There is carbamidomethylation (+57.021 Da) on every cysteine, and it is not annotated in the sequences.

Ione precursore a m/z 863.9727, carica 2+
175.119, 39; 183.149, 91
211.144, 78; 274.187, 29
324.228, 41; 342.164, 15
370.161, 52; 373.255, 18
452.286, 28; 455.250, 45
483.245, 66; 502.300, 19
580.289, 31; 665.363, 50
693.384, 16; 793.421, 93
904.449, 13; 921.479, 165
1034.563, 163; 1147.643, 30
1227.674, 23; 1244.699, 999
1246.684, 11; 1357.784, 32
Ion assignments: 175.12: y1+, 921.48: y8+, 1034.56: y9+, 1147.64: y10+, 904.45: y8-NH3+
Peptide call: M(ox)SFVVIIPARYASTR
Estimated probability: 90%
PTMs: oxidation on M1 | Formula: C78H127N21O21S | Precursor mass error: +4.2 ppm | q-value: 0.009 | Source protein: 3-deoxy-manno-octulosonate cytidylyltransferase (kdsB, Q8XDG6) | Location: 1-15

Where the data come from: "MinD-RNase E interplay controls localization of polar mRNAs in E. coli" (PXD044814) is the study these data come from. The specimen is from Escherichia coli. The study asks which proteins localize E. coli mRNAs to the cell poles. Polar transcripts tagged with MS2 binding sites, or an untagged binding-site control, were expressed in a minicell-producing strain. Proteins bound to MS2-GFP were pulled down from purified minicells with anti-GFP and identified by LC-MS/MS. Proteins were digested with trypsin. Spectrometer: Q Exactive Plus. These are deconvoluted peaks, so an ion of higher charge, the precursor included, can appear at its 1+ m/z.